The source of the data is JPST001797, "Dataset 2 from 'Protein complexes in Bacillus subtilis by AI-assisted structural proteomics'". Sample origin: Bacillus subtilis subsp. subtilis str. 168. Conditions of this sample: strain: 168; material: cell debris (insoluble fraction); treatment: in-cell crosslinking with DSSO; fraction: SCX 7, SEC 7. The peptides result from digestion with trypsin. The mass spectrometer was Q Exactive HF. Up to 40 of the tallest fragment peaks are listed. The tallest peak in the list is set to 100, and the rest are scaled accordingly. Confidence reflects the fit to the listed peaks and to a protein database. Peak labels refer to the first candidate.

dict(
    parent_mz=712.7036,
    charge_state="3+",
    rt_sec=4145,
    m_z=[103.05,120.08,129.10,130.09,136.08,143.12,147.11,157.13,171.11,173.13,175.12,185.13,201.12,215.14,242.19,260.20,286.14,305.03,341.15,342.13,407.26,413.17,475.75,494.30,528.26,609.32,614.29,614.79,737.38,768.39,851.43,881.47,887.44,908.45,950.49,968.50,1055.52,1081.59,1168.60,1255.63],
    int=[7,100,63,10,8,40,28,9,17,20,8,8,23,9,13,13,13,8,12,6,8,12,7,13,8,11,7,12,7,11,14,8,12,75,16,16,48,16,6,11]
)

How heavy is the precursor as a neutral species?
Neutral mass: 2135.089 Da; formula: (m/z − 1.00728) × 3.

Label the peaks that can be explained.
y1 (147.11); y2 (260.20); y3 (407.26); y4 (494.30); y5 (609.32); y6 (737.38); y7 (851.43); y8 (908.45); y9 (1055.52); y9++ (528.26); y10 (1168.60); y11 (1255.63); b2 (242.19); b7 (768.39); b8 (881.47); b9 (968.50); b10 (1081.59); y1-H2O (129.10); y1-NH3 (130.09); b9-H2O (950.49); b9-H2O++ (475.75); int. AL-CO (157.13); int. LS-CO (173.13); int. AL (185.13); int. LS (201.12); int. PDE (342.13); int. PDEA (413.17); imm. F (120.08)

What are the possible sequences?
1. LKNPDEALSLFGNQDSFLK | 99%

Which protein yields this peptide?
PhoH-like protein (phoH, P46343), residues 12 to 30.